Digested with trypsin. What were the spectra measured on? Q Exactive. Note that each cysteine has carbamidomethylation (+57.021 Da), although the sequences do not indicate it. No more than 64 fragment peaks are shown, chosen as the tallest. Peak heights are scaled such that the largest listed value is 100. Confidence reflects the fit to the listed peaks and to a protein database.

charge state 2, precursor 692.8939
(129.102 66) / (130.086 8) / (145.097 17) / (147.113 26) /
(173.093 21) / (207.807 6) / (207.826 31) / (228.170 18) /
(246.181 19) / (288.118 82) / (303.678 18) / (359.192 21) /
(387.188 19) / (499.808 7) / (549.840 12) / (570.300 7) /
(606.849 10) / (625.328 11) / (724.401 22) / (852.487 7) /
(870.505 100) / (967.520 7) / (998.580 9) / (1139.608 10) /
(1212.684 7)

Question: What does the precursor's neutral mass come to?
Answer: With 1.00728 as the proton mass, (m/z − 1.00728) × 2 = 1383.773 Da.

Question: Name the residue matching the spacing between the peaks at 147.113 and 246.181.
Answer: The spacing comes out at 99.068. That corresponds to valine (V), residue mass 99.068.

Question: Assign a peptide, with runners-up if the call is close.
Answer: TADVKPKQEAAVK - high

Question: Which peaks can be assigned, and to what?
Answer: 129.10: y1-H2O+ | 130.09: y1-NH3+ | 145.10: a2+ | 147.11: y1+ | 173.09: b2+ | 228.17: y2-H2O+ | 246.18: y2+ | 288.12: b3+ | 359.19: a4+ | 387.19: b4+ | 499.81: y9++ | 570.30: b11++ | 606.85: y11++ | 625.33: int PKQEAA | 852.49: y8-H2O+ | 870.51: y8+ | 998.58: y9+ | 1139.61: b11+ | 1212.68: y11+

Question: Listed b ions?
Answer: b2, b3, b4 and b11.

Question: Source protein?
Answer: Ribonuclease E (rne, A0A0J5WE02, Burkholderia cepacia), residues 522 to 534.